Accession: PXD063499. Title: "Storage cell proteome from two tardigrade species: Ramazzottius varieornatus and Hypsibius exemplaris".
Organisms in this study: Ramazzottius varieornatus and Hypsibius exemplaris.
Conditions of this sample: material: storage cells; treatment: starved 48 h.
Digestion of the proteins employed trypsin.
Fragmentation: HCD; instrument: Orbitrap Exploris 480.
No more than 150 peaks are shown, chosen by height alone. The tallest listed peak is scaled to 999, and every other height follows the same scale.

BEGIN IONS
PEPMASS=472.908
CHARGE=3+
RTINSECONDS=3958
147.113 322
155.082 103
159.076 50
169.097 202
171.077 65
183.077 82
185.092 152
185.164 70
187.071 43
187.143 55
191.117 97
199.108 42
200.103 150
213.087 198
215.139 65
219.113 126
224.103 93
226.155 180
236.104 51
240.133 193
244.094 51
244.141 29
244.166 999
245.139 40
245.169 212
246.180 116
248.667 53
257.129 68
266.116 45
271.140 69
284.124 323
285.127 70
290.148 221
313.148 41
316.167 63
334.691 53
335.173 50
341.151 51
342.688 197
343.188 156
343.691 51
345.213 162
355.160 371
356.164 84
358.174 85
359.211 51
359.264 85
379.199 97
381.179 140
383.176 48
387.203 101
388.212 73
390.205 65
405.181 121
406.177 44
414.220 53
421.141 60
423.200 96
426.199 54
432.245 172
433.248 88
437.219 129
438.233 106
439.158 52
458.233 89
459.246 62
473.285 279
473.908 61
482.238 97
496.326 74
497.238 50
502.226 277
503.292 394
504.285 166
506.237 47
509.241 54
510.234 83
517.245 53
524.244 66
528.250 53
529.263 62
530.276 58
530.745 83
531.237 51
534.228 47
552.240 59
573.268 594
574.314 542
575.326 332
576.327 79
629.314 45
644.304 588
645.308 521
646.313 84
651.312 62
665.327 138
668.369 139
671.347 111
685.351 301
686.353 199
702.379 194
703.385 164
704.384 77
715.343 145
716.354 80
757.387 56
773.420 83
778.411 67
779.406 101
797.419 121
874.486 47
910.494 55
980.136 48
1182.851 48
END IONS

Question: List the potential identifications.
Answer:
1. DPAAFAAAQAASTPK - confident, 99%

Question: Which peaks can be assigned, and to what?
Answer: 244.166 -> y2, 573.268 -> b6, 644.304 -> b7, 574.314 -> y6, 355.160 -> b4, 284.124 -> b3, 147.113 -> y1, 685.351 -> y7-NH3, 502.226 -> b5, 290.148 -> internal AAF, 245.169 -> y2 iso1, 169.097 -> internal PA, 686.353 -> y7-NH3 iso1, 213.087 -> b2, 342.688 -> y7-H2O^2, 702.379 -> y7, 240.133 -> internal PAA, 226.155 -> y2-H2O, 432.245 -> y4, 703.385 -> y7 iso1, 345.213 -> y3, 343.188 -> y7-H2O^2 iso1, 185.092 -> a2, 200.103 -> internal AQ, 715.343 -> b8, 219.113 -> internal AF, 387.203 -> internal PAAF, 191.117 -> internal AF-CO, 433.248 -> y4 iso1, 358.174 -> internal QAAS, 356.164 -> b4 iso1, 773.420 -> y8, 704.384 -> y7 iso2, 285.127 -> b3 iso1, 271.140 -> internal AAQ, 414.220 -> y9-NH3^2, 343.691 -> y7-H2O^2 iso2, 159.076 -> internal AS, 266.116 -> b3-H2O, 199.108 -> internal TP

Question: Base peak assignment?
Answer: Identity of m/z 244.166: y2 - the last 2 residues (PK), charge 1+.

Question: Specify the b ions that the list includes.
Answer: b2, b3, b4, b5, b6, b7 and b8.